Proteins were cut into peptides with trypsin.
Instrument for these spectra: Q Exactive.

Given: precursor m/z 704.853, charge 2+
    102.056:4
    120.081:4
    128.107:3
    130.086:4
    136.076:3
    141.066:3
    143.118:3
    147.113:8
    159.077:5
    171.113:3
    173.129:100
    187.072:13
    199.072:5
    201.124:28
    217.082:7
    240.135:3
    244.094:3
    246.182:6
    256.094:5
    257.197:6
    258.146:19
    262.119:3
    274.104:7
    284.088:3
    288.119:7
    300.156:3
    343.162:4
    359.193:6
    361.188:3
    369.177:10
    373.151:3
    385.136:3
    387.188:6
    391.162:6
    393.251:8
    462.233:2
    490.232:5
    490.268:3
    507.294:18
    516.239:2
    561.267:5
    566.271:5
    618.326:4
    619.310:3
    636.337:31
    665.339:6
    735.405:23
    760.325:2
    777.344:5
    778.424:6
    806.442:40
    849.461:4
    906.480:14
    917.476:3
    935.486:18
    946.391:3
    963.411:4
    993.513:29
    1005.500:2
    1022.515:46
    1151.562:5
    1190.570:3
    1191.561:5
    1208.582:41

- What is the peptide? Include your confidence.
  * SLGESEAVENFVK, 99%

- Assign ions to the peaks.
  147.113 is y_1, 246.182 is y_2, 393.251 is y_3, 507.294 is y_4, 636.337 is y_5, 735.405 is y_6, 806.442 is y_7, 935.486 is y_8, 1022.515 is y_9, 1151.562 is y_10, 1208.582 is y_11, 201.124 is b_2, 258.146 is b_3, 387.188 is b_4, 130.086 is y_1-NH3, 490.268 is y_4-NH3, 618.326 is y_5-H2O, 619.310 is y_5-NH3, 917.476 is y_8-H2O, 1005.500 is y_9-NH3, 1190.570 is y_11-H2O, 1191.561 is y_11-NH3, 240.135 is b_3-H2O, 369.177 is b_4-H2O, 173.129 is a_2, 359.193 is a_4, 143.118 is int LG-CO, 159.077 is int GE-CO, 171.113 is int LG, 187.072 is int GE, 199.072 is int ES-H2O, 217.082 is int ES, 244.094 is int EN, 256.094 is int GES-H2O, 262.119 is int NF, 274.104 is int GES, 288.119 is int SEA, 300.156 is int LGE, 343.162 is int VEN, 361.188 is int NFV, 373.151 is int ENF-H2O, 391.162 is int ENF, 490.232 is int VENF, 102.056 is imm(E), 120.081 is imm(F)

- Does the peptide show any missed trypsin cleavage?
  None were missed.

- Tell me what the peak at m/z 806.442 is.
  The peak at m/z 806.442 comes from y_7, that is, the last 7 residues (AVENFVK), charge 1+.

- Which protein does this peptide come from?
  DJ-1/PfpI family protein (FUT82_01105, A0AAE6IWM4, Treponema phagedenis), residues 84 to 96 (other genes whose proteins hold it: 1).